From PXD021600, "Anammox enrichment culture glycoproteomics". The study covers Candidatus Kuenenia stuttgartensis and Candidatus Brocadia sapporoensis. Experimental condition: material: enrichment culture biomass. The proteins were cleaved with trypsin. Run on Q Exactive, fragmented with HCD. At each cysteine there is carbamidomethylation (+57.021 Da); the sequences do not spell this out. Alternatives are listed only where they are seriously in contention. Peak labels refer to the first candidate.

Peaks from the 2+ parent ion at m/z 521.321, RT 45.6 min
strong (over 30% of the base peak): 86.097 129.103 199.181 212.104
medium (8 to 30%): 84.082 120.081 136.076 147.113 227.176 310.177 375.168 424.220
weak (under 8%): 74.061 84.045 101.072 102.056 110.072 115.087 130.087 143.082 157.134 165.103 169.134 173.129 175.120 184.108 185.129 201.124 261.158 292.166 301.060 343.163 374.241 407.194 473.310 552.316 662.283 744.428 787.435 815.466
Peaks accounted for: 147.113 -> y_1 +K | 374.241 -> y_3 +NI | 473.310 -> y_4 +V | 744.428 -> y_7 +AAE | 815.466 -> y_8 +A | 227.176 -> b_2 +IL | 129.103 -> y_1-H2O | 130.087 -> y_1-NH3 | 199.181 -> a_2 | 115.087 -> AA-CO internal | 143.082 -> AA internal | 157.134 -> LA-CO internal | 185.129 -> LA internal | 343.163 -> EVN internal | 84.045 -> E-H2O immonium | 84.082 -> K-NH3 immonium | 86.097 -> L/I immonium | 102.056 -> E immonium
Match: ILAAAEVNIK - 0.99
Calculated mass: 1040.6230 Da
Bonds covered: 5 of 9
Protein match: Uncharacterized protein (KsCSTR_06110, Q1PZY2)
Residues: 177-186